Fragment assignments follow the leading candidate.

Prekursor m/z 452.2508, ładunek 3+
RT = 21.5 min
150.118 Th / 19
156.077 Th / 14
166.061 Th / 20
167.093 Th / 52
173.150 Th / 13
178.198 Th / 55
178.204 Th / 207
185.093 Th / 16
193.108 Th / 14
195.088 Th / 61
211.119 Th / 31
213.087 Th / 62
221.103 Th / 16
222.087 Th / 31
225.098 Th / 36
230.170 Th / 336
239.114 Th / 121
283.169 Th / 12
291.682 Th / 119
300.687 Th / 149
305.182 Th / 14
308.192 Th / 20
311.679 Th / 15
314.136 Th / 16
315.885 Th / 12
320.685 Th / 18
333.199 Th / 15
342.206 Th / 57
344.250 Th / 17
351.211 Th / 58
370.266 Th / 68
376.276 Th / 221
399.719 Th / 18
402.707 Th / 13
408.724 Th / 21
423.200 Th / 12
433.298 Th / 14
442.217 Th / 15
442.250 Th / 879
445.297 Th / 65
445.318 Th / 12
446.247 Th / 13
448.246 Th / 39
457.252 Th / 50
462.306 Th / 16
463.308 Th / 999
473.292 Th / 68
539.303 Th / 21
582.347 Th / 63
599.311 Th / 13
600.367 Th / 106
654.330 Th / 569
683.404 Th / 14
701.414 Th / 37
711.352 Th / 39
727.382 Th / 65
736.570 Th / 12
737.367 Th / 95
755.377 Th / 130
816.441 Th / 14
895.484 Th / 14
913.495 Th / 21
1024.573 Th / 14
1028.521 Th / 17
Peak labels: y1 +K(tmt) = 376.276, y2 +S = 463.308, y3 +H = 600.367, y3^2+ = 300.687, y4 +T = 701.414, y4^2+ = 351.211, y5 +D = 816.441, y5^2+ = 408.724, y6 +P = 913.495, y6^2+ = 457.252, y7 +D = 1028.521, b2 +(tmt)-PD = 442.250, b3 +P = 539.303, b4 +D = 654.330, b5 +T = 755.377, y2-H2O = 445.297, y3-H2O^2+ = 291.682, y4-H2O = 683.404, y4-H2O^2+ = 342.206, y5-H2O^2+ = 399.719, y6-H2O = 895.484, y6-H2O^2+ = 448.246, b5-H2O = 737.367, a5 = 727.382, precursor-H2O^3+ = 446.247, internal-DP-CO = 185.093, internal-TH-CO = 211.119, internal-DP = 213.087, internal-TH-H2O = 221.103, internal-HS = 225.098, internal-TH = 239.114, internal-PDT = 314.136, whole tag = 230.170
First choice: (tmt)-PDPDTHSK(tmt)
Estimated confidence: 99%
Modified residues: a TMT 6/10/11-plex tag on the N-terminus and a TMT 6/10/11-plex tag on K8
Chemical formula: C53[13C]8H97N13[15N]2O19
Monoisotopic mass: 1353.7294 Da
Mass error: +0.8 ppm
Bonds covered: 7 of 7
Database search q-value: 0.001
Taxon: Mus musculus
Neutral mass: 1353.731 Da

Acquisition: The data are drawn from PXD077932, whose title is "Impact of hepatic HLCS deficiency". The sample under study is from Mus musculus. Liver lysed in 8 M urea/TEAB, digested with LysC and trypsin, TMT 10-plex labelled, basic pH reverse-phase fractionation into 24 fractions, each run 2 h on Easy nLC 1200 with Orbitrap Fusion Lumos, HCD MS2. Conditions of this sample: run type: fraction series; material: liver; genotype: Hlcs floxed; time: 24 h fasted; tmt mix: eGFP-injected control and iCre-injected Hlcs liver knockout; fraction: 20. The proteins underwent trypsin digestion. Measured on Orbitrap Fusion Lumos (HCD).